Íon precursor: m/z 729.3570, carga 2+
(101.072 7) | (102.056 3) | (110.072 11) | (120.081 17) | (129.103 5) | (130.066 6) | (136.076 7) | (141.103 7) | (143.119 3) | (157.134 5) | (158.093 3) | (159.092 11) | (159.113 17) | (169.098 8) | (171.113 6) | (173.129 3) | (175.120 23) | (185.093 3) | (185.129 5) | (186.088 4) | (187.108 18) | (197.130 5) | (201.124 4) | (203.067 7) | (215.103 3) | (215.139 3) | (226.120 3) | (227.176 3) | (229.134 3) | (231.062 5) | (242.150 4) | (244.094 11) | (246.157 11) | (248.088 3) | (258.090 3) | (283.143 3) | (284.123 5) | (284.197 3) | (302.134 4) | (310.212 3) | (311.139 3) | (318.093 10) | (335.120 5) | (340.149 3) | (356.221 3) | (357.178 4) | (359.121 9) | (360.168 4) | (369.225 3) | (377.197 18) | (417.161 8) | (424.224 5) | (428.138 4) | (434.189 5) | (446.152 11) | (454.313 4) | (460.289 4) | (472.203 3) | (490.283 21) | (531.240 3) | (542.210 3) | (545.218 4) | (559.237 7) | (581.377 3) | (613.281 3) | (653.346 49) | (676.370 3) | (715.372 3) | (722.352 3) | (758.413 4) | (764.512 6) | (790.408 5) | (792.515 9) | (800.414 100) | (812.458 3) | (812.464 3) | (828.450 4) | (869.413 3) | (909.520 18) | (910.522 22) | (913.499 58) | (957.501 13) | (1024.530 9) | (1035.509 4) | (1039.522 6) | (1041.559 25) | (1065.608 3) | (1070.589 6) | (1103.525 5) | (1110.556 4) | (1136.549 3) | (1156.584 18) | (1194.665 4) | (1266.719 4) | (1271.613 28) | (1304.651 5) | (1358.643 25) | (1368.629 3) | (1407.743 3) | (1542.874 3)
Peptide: VSDDQLFYLMAR - 99%
Precursor error: -1.8 ppm
Explained intensity: 65%
Bond coverage: 11 of 11
Protein: FeS cluster assembly protein SufB (sufB, A0ABY3Z8R3)
Protein's organism: Streptomyces rimosus
Stretches of unproven order: none
Ion assignments:
101.072: imm(Q)
120.081: imm(F)
136.076: imm(Y)
158.093: y1-NH3
159.113: a2
169.098: b2-H2O
175.120: y1
187.108: b2
203.067: int SD
231.062: int DD
242.150: int QL
244.094: int DQ
246.157: y2
283.143: int FY-CO
284.123: b3-H2O
302.134: b3
311.139: int FY
318.093: int SDD
357.178: int DQL
359.121: int DDQ
360.168: y3-NH3
377.197: y3
417.161: b4
424.224: int LFY
446.152: int SDDQ
472.203: int DDQL
490.283: y4
545.218: b5
653.346: y5
800.414: y6
913.499: y7
1024.530: y8-NH3
1041.559: y8
1156.584: y9
1271.613: y10
1358.643: y11

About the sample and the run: The analysed material came from Streptomyces rimosus subsp. rimosus. Sample conditions: material: cells. Protein digestion was performed with trypsin. Acquisition was done on Q Exactive HF. The peak lists were processed by MaxQuant, which moves fragments of known charge to their 1+ m/z.